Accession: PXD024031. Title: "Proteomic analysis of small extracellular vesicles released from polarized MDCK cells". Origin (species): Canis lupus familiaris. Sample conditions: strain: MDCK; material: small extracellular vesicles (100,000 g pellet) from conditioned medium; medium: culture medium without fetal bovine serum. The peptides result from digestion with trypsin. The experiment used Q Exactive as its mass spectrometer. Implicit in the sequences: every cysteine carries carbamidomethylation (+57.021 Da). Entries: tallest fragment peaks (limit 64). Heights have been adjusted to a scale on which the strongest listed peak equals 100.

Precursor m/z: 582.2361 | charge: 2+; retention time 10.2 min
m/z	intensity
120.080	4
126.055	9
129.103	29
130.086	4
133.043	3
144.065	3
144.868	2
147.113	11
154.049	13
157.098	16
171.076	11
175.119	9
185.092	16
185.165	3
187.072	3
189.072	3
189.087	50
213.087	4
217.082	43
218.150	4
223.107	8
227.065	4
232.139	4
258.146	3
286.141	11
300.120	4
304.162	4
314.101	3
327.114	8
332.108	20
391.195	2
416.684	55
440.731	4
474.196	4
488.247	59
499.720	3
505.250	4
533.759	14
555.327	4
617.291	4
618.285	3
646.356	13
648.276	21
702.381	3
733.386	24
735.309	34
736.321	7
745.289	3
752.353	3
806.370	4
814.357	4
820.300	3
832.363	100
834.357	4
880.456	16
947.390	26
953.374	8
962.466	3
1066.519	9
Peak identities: 133.043 = immonium C(cam), 157.098 = internal-PS-CO, 175.119 = y1, 185.092 = internal-PS, 189.087 = a2, 213.087 = internal-DP, 217.082 = b2, 300.120 = internal-DPS, 304.162 = y2, 314.101 = b3-H2O, 332.108 = b3, 391.195 = y3, 416.684 = y7²⁺, 474.196 = y8²⁺, 488.247 = y4, 648.276 = y5, 735.309 = y6, 814.357 = y7-H2O, 832.363 = y7, 947.390 = y8
Proposed peptide: SEDPSCPSER - very high, 99%
Mods: only the fixed ones | Elemental formula: C44H70N14O21S | Theoretical neutral mass: 1162.4561 Da | Error: +1.4 ppm | Bonds covered: 8 of 9 | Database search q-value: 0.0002 | From protein: Anoctamin (ANO6, A0A8C0PIR2) | Residues: 274-283 | Neutral mass: 1162.458 Da | Order not fixed by the main ion series: S1-E2